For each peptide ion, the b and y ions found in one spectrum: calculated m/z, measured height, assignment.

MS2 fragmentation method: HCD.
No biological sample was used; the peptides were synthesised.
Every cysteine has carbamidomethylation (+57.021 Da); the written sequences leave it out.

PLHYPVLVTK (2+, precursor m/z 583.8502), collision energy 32
(147.113, 38) "y1"
(211.144, 12) "b2"
(248.160, 44) "y2"
(347.229, 15) "y3"
(348.203, 42) "b3"
(354.197, 4) "b6(2+)"
(460.313, 12) "y4"
(478.782, 90) "y8(2+)"
(511.266, 27) "b4"
(535.324, 12) "y9(2+)"
(656.434, 100) "y6"
(707.388, 12) "b6"
(819.497, 68) "y7"
(820.472, 34) "b7"
(919.540, 12) "b8"
(956.556, 30) "y8"

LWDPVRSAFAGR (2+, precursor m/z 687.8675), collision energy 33
(175.119, 4) "y1"
(232.140, 1) "y2"
(300.171, 3) "b2"
(303.178, 1) "y3"
(382.712, 1) "y7(2+)"
(415.198, 2) "b3"
(432.246, 1) "y8(2+)"
(450.246, 1) "y4"
(463.248, 1) "b8(2+)"
(480.772, 100) "y9(2+)"
(512.250, 1) "b4"
(521.283, 1) "y5"
(536.782, 1) "b9(2+)"
(538.286, 2) "y10(2+)"
(608.315, 4) "y6"
(631.325, 1) "y11(2+)"
(764.416, 1) "y7"
(767.420, 1) "b6"
(960.537, 1) "y9"
(1072.557, 1) "b9"
(1075.564, 1) "y10"
(1143.595, 1) "b10"
(1200.616, 2) "b11"

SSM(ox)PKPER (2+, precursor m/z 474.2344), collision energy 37
(175.071, 8) "b2"
(175.119, 34) "y1"
(313.685, 18) "y5(2+)"
(322.107, 4) "b3"
(387.202, 4) "y6(2+)"
(401.214, 48) "y3"
(529.309, 11) "y4"
(626.362, 100) "y5"

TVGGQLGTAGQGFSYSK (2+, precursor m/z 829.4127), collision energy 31
(147.113, 17) "y1"
(201.123, 36) "b2"
(234.145, 33) "y2"
(258.145, 10) "b3"
(315.166, 6) "b4"
(397.208, 16) "y3"
(443.225, 13) "b5"
(484.240, 32) "y4"
(631.309, 9) "y5"
(688.330, 37) "y6"
(729.355, 4) "y15(2+)"
(816.389, 7) "y7"
(873.410, 51) "y8"
(944.447, 35) "y9"
(970.495, 11) "b11"
(1045.495, 23) "y10"
(1102.516, 100) "y11"
(1215.600, 39) "y12"
(1400.680, 6) "y14"
(1457.702, 31) "y15"

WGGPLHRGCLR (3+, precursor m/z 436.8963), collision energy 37
(175.119, 39) "y1"
(288.203, 4) "y2"
(331.182, 5) "y5(2+)"
(399.711, 11) "y6(2+)"
(431.228, 23) "b8(2+)"
(448.234, 4) "y3"
(456.253, 6) "y7(2+)"
(504.780, 20) "y8(2+)"
(505.255, 29) "y4"
(533.290, 19) "y9(2+)"
(561.801, 100) "y10(2+)"
(661.356, 1) "y5"